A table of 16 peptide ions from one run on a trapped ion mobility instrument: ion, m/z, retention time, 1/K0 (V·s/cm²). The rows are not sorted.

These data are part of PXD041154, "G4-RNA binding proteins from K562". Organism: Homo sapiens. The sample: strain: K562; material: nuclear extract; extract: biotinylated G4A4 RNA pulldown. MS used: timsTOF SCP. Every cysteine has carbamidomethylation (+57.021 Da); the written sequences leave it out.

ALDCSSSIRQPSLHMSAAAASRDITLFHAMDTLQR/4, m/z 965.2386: 31.1 min, 1/K0 1.120
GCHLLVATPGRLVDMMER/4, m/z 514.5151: 30.4 min, 1/K0 0.811
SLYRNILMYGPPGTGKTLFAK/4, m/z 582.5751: 31.5 min, 1/K0 0.897
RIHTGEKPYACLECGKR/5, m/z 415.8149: 11.0 min, 1/K0 0.755
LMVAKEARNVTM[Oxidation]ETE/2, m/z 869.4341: 17.1 min, 1/K0 1.063
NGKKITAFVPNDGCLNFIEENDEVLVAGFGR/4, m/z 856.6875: 39.6 min, 1/K0 0.998
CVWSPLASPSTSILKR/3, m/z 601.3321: 29.7 min, 1/K0 0.897
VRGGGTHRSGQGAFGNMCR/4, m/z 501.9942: 9.4 min, 1/K0 0.814
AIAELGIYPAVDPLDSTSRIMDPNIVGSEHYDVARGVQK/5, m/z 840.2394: 35.2 min, 1/K0 1.052
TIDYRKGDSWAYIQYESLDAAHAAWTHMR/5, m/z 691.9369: 36.1 min, 1/K0 0.930
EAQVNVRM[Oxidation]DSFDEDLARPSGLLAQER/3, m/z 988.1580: 27.5 min, 1/K0 1.050
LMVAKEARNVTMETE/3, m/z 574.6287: 18.8 min, 1/K0 0.790
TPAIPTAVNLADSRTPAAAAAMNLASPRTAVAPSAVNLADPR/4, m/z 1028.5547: 33.2 min, 1/K0 1.239
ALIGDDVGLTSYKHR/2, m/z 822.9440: 20.4 min, 1/K0 1.097
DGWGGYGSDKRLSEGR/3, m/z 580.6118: 17.5 min, 1/K0 0.865
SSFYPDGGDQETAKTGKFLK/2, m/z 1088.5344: 19.7 min, 1/K0 1.159